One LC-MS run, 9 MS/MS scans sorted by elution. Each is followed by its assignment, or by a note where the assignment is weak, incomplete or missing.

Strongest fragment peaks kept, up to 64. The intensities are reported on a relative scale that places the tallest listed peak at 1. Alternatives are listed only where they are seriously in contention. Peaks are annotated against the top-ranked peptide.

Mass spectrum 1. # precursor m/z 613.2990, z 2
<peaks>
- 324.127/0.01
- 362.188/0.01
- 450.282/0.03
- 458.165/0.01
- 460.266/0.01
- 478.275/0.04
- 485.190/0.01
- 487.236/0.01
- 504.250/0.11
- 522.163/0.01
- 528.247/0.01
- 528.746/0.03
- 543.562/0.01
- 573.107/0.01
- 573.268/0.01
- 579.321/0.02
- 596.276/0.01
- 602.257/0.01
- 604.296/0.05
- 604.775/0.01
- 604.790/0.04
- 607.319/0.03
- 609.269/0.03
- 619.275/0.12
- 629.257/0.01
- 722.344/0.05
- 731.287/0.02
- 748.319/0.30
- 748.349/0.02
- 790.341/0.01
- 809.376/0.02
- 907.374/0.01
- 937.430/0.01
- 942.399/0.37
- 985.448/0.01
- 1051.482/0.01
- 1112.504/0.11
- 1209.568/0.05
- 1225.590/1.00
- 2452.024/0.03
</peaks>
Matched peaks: 504.250 -> y4, 619.275 -> y5, 748.319 -> y6, 942.399 -> y7, 528.247 -> y8²⁺, 1112.504 -> y9, 478.275 -> b4, 607.319 -> b5, 722.344 -> b6, 809.376 -> b7, 937.430 -> b8, 1051.482 -> b9, 602.257 -> y5-NH3, 731.287 -> y6-NH3, 460.266 -> b4-H2O, 450.282 -> a4, 579.321 -> a5, 604.296 -> precursor-H2O²⁺, 1225.590 -> precursor, 324.127 -> H(+57.02)E internal
Peptide: LGIH(+57.02)EDSQNR (0.90)

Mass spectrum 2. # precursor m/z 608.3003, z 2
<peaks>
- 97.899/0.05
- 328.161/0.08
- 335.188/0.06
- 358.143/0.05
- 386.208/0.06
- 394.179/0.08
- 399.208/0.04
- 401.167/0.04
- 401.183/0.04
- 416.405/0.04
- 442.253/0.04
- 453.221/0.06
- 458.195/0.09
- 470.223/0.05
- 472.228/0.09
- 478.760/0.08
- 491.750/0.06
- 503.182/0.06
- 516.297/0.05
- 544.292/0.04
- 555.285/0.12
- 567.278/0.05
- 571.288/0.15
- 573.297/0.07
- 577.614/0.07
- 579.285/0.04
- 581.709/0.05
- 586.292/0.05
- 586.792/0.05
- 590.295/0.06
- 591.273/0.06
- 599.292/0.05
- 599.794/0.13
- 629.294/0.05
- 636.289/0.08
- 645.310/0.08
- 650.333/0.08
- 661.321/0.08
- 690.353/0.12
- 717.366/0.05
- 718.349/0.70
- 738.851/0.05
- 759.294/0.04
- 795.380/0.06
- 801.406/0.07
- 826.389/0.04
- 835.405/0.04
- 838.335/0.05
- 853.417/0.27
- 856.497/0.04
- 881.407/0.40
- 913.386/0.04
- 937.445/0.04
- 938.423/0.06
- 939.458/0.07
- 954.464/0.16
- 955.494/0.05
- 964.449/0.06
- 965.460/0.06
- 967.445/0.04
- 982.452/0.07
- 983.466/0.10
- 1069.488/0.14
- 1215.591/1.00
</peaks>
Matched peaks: 335.188 -> y3, 645.310 -> y5, 458.195 -> b3, 571.288 -> b4, 718.349 -> b5, 881.407 -> b6, 982.452 -> b7, 1069.488 -> b8, 964.449 -> b7-H2O, 690.353 -> a5, 853.417 -> a6, 954.464 -> a7, 599.292 -> precursor-H2O²⁺, 599.794 -> precursor-NH3²⁺, 1215.591 -> precursor, 965.460 -> b7-H2O isotope
Peptide: (+57.02)-REDIFYTSK (0.35); else RE(+57.02)DIFYTSK (0.20); else RED(+57.02)IFYTSK (0.15); else something unlisted (0.30)
Same sequence; the site is what is uncertain.

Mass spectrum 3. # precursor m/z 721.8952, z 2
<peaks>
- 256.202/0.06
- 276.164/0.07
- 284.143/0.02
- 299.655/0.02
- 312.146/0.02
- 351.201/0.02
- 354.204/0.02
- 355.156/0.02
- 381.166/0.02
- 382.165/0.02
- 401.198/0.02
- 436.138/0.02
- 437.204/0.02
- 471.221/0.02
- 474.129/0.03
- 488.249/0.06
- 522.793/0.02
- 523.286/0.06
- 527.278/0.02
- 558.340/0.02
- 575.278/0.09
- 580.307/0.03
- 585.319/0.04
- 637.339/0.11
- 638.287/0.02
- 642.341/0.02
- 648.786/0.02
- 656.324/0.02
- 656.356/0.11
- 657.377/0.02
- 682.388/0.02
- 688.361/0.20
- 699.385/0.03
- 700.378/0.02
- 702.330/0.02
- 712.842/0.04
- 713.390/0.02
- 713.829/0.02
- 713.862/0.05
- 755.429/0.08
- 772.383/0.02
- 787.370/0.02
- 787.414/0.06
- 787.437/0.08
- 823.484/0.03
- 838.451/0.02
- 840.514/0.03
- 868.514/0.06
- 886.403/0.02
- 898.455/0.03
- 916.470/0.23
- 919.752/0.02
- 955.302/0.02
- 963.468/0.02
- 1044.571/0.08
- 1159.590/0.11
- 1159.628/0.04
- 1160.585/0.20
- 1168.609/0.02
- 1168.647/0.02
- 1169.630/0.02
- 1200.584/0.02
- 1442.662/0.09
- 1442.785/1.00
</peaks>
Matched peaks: 276.164 -> y2, 488.249 -> y4, 575.278 -> y5, 688.361 -> y6, 787.437 -> y7, 916.470 -> y8, 1044.571 -> y9, 522.793 -> y9²⁺, 1159.590 -> y10, 580.307 -> y10²⁺, 656.356 -> b5, 755.429 -> b6, 868.514 -> b7, 471.221 -> y4-NH3, 898.455 -> y8-H2O, 256.202 -> a2, 840.514 -> a7, 713.390 -> precursor-NH3²⁺, 1442.785 -> precursor
Peptide: (+57.02)-LIDKEVISPDTR (0.70); else something unlisted (0.30)

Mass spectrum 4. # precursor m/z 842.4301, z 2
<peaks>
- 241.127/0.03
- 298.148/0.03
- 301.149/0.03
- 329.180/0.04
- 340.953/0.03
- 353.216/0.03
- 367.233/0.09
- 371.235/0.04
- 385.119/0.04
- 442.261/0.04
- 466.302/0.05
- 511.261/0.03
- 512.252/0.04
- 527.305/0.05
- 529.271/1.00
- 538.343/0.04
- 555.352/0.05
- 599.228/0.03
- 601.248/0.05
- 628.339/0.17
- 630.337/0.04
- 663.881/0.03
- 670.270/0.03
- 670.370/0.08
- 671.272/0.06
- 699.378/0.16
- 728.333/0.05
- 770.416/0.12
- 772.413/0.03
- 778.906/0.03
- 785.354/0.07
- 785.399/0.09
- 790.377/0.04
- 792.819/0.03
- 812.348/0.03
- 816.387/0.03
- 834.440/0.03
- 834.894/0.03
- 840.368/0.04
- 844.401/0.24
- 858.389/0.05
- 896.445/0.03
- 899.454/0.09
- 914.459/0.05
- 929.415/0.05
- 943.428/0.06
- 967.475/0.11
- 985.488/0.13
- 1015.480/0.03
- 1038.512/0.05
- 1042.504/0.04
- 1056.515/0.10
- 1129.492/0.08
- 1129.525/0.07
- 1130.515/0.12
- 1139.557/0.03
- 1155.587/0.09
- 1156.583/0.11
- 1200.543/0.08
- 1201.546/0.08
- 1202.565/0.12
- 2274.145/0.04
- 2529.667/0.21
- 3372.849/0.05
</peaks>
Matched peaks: no assignments
Peptide: no reliable match

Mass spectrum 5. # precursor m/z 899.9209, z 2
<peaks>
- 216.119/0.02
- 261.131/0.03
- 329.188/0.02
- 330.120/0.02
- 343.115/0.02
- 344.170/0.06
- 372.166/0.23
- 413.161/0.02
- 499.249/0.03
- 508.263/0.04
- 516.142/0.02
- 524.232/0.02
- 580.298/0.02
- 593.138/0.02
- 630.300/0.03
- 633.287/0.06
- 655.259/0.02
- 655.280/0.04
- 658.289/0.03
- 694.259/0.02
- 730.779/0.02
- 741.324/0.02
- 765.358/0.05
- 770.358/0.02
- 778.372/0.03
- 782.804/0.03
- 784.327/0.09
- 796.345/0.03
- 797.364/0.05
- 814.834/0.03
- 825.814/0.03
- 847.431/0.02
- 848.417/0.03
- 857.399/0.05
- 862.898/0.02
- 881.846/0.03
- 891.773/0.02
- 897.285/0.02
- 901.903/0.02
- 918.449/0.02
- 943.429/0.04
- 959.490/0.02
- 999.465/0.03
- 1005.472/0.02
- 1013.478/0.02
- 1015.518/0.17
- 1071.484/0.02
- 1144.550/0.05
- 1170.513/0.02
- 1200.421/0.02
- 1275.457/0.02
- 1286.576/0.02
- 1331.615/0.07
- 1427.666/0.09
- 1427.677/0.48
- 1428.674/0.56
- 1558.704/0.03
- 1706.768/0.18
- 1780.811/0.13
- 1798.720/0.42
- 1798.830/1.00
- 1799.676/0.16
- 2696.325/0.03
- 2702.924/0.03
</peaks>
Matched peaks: 847.431 -> y8, 1015.518 -> y10, 508.263 -> y10²⁺, 1144.550 -> y11, 1427.677 -> y14, 778.372 -> y15²⁺, 372.166 -> b2, 655.280 -> b5, 784.327 -> b6, 344.170 -> a2, 1798.830 -> precursor, 1428.674 -> y14 isotope
Peptide: (+57.02)-WQPGEEPAGSVVQDSR (0.40); else something unlisted (0.60)

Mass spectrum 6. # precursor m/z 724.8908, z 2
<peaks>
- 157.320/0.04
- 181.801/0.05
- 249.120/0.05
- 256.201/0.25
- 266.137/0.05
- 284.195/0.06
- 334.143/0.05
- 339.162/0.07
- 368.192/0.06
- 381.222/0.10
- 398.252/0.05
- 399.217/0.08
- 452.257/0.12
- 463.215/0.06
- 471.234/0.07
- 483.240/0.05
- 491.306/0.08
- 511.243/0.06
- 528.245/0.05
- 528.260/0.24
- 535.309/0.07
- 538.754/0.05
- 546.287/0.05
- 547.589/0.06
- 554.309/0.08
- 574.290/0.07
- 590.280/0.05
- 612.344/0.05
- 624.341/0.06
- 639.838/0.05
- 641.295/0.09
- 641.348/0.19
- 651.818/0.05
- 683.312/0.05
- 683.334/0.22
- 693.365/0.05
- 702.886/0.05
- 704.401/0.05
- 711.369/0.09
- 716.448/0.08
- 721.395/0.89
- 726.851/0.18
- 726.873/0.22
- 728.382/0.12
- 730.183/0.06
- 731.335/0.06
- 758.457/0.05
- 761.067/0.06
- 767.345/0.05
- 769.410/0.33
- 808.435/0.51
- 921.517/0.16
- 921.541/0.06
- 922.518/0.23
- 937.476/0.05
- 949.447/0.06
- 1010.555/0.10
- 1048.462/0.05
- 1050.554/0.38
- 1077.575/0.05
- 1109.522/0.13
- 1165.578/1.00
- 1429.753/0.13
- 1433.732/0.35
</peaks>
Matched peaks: 381.222 -> y3, 452.257 -> y4, 624.341 -> y6, 721.395 -> y7, 808.435 -> y8, 921.517 -> y9, 1050.554 -> y10, 1165.578 -> y11, 639.838 -> y12²⁺, 284.195 -> b2, 399.217 -> b3, 528.260 -> b4, 641.348 -> b5, 728.382 -> b6, 574.290 -> y11-H2O²⁺, 256.201 -> a2
Peptide: (+57.02)-LLDELSPATAPHK (0.85); else something unlisted (0.15)

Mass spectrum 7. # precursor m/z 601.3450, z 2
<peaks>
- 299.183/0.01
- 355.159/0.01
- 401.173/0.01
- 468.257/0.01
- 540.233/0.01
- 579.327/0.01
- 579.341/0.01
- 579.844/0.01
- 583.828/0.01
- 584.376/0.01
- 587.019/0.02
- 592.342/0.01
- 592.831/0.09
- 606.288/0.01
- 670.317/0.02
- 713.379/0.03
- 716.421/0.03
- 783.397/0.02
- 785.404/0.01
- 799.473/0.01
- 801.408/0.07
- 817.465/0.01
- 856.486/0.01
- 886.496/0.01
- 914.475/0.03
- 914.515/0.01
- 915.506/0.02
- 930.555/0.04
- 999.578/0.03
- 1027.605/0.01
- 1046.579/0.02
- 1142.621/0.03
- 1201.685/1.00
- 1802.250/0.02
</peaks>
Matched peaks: 716.421 -> y6, 817.465 -> y7, 930.555 -> y8, 801.408 -> b7, 584.376 -> y5-NH3, 799.473 -> y7-H2O, 468.257 -> b4-H2O, 783.397 -> b7-H2O, 592.342 -> precursor-H2O²⁺, 592.831 -> precursor-NH3²⁺, 1201.685 -> precursor
Peptide: RDLTDISLLR (0.90)

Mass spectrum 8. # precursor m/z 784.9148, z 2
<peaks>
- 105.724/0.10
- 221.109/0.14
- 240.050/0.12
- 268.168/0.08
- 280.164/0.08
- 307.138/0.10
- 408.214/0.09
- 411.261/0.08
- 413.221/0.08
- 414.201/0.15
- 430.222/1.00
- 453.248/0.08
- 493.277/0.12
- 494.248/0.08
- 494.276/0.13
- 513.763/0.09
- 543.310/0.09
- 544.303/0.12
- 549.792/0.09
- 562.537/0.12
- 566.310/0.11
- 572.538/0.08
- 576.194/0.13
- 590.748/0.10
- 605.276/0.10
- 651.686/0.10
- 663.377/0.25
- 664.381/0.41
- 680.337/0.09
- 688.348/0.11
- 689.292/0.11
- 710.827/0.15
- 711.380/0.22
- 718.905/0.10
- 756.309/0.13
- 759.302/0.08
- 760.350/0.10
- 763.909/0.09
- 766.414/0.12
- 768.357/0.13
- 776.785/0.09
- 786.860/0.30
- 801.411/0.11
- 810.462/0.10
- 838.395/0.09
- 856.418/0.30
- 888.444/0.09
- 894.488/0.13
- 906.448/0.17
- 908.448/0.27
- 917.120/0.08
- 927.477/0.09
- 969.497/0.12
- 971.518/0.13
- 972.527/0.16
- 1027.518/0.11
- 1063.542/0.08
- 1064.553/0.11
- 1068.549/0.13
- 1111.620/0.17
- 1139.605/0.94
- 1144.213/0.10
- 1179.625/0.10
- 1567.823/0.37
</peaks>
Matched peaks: 430.222 -> y4, 543.310 -> y5, 906.448 -> y8, 268.168 -> b3, 663.377 -> b8, 810.462 -> b9, 1139.605 -> b12, 888.444 -> y8-H2O, 411.261 -> IPIS internal, 493.277 -> PAPAGV internal
Peptide: VAPAPAGVFTDIPISN (0.65); else something unlisted (0.35)

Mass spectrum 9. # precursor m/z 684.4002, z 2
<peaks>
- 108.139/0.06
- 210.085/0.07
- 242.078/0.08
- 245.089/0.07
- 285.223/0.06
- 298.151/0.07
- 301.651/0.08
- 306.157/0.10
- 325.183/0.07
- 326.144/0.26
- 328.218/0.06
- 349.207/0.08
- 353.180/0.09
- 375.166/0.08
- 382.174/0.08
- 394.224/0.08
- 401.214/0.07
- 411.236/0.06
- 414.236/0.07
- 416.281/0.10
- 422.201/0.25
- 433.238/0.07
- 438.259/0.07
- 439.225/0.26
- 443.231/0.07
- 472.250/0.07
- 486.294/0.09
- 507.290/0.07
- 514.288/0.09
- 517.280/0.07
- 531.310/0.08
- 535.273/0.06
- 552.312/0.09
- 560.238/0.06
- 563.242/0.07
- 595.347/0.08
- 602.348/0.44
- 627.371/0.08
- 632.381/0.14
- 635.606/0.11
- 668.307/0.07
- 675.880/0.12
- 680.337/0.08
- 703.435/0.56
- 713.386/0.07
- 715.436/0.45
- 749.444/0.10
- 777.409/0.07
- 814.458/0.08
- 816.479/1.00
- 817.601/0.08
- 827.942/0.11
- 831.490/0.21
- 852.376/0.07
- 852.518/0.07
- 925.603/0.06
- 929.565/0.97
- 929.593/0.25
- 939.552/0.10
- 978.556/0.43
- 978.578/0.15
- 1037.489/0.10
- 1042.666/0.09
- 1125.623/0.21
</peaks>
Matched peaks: 531.310 -> y4, 602.348 -> y5, 715.436 -> y6, 816.479 -> y7, 929.565 -> y8, 627.371 -> y11²⁺, 326.144 -> b4, 439.225 -> b5, 552.312 -> b6, 514.288 -> y4-NH3, 422.201 -> b5-NH3, 298.151 -> a4, 411.236 -> a5, 675.880 -> precursor-NH3²⁺, 325.183 -> PNI internal
Peptide: GGPNIITLAD(+57.02)IVK (0.40); else GGPNIITLADIVK(+57.02) (0.20); else something unlisted (0.40)
Same sequence; the site is what is uncertain.

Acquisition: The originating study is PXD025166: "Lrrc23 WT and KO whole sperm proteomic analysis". The origin of the sample is Mus musculus. The sample: material: sperm; genotype: wild type; extract: urea lysate, trypsin digest. Peptides were produced with trypsin as the protease. Spectra from timsTOF Pro.